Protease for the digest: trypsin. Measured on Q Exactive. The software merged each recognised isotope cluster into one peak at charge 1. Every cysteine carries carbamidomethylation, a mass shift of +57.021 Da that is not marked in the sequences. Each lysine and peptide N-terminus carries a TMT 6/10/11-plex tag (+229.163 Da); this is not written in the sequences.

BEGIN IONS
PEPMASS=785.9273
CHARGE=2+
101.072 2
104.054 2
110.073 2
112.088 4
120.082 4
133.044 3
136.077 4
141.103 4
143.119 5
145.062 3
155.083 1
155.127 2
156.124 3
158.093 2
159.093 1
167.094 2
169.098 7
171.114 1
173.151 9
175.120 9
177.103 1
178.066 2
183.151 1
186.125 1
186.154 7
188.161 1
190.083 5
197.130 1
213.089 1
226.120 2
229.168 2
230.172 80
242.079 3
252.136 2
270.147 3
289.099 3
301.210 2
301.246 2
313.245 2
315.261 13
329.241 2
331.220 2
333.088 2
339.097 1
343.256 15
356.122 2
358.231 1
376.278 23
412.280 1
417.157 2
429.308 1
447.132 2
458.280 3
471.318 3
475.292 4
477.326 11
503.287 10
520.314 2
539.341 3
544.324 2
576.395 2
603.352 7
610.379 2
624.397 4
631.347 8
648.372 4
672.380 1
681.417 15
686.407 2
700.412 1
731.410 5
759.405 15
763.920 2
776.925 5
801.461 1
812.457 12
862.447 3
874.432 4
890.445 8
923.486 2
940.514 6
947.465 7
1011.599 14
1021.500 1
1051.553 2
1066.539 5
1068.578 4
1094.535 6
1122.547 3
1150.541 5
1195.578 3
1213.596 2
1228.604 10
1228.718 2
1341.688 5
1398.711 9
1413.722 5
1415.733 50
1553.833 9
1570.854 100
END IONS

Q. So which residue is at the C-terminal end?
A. K, lysine.

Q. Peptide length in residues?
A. Length: 9 residues.

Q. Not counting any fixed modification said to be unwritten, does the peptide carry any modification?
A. The answer is no.

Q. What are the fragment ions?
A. 101.07: immonium Q; 104.05: immonium M; 120.08: immonium F; 133.04: immonium C(cam); 230.17: intact tag; 315.26: a1; 343.26: b1; 376.28: y1; 417.16: internal-CQQ; 475.29: a2; 477.33: y2; 503.29: b2; 603.35: a3; 624.40: y3; 631.35: b3; 681.42: y4; 731.41: a4; 759.41: b4; 776.93: p-18^2; 812.46: y5; 862.45: a5; 890.45: b5; 923.49: y6-17; 940.51: y6; 947.47: b6; 1051.55: y7-17; 1066.54: a7; 1068.58: y7; 1094.54: b7; 1195.58: b8; 1228.60: y8; 1570.85: p

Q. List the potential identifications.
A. LCQQMGFTK, probability 99%

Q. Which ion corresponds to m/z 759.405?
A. The peak at m/z 759.405 is b4: the first 4 residues (LCQQ), charge 1+.

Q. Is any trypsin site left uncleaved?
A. None were missed.